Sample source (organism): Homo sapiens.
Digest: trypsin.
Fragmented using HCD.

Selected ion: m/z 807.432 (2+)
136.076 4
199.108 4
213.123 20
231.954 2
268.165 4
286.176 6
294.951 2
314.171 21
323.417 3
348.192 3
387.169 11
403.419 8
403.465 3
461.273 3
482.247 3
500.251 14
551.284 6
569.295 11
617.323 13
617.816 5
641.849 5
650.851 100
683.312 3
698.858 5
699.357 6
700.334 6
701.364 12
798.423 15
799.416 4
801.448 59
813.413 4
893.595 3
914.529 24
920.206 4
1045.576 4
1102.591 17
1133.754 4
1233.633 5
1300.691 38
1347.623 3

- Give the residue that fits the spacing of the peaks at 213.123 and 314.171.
  A difference of 101.048 is observed; it matches threonine (T), residue mass 101.048.

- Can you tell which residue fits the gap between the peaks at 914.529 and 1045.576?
  The observed gap, 131.047, agrees with the residue mass of methionine (M), 131.040.

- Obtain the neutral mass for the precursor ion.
  The calculation (m/z − 1.00728) × 2 returns 1612.849 Da.

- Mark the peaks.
  y4 348.192
y5 461.273
y9 801.448
y10 914.529
y11 1045.576
y12 1102.591
y14 1300.691
y14 2+ 650.851
b2 213.123
b3 314.171
b6 569.295
b7 700.334
b8 813.413
y14-H2O 2+ 641.849
b6-H2O 551.284
a3 286.176
prec-H2O 2+ 798.423
int(TP) 199.108
int(PTGM) 387.169
int(PTGML) 500.251

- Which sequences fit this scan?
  {"(ac)-GLTPTGMLPSGVLSGGK": "99%"}